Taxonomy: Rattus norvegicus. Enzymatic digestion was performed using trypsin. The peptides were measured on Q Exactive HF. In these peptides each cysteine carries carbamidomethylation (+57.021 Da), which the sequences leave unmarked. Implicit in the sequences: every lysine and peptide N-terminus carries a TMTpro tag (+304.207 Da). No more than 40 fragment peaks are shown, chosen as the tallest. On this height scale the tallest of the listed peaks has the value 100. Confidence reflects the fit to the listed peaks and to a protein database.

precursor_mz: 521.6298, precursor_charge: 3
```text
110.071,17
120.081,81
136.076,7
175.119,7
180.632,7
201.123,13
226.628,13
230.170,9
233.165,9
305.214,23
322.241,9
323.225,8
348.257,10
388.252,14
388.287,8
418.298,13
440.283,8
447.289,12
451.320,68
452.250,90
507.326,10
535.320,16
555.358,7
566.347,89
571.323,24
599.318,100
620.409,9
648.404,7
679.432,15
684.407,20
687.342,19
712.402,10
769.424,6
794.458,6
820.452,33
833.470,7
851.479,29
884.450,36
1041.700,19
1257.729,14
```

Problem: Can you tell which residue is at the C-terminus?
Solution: That is lysine (K).

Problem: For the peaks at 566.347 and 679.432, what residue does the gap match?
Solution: Taking the difference yields 113.085, in agreement with leucine or isoleucine (L/I), residue mass 113.084.

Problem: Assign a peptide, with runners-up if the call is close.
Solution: M(ox)FIGDLDK, 99%

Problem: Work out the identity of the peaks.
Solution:
y1 451.320
y2 566.347
y3 679.432
y4 794.458
y5 851.479
b1 452.250
b2 599.318
b3 712.402
b4 769.424
b5 884.450
y5-H2O 833.470
b2-CH4SO 535.320
b3-CH4SO 648.404
b5-CH4SO 820.452
a2 571.323
a3 684.407
immonium F 120.081
cleaved tag 305.214

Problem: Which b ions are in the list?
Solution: b1, b2, b3, b4 and b5.

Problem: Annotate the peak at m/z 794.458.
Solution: The annotation at m/z 794.458 is y4, which stands for the last 4 residues (DLDK), charge 1+.